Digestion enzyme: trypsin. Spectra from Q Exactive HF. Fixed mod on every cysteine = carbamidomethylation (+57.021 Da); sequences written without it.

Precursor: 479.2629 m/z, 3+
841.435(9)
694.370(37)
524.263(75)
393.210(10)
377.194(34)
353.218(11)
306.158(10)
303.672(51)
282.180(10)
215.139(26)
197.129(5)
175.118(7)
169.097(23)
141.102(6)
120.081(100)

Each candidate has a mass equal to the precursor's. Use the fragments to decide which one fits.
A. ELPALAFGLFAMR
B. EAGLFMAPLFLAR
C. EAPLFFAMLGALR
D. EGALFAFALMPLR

Choice A, ELPALAFGLFAMR. b and y ions with a match: 6 for A, 1 for B, 1 for C and 1 for D.

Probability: 0.99
Matched peaks: imm(F) at 120.081; int PA-CO at 141.102; int PA at 169.097; y1 at 175.118; a2 at 215.139; int LPA at 282.180; y2 at 306.158; int PALA at 353.218; y3 at 377.194; b4-H2O at 393.210; y4 at 524.263; y6 at 694.370; y7 at 841.435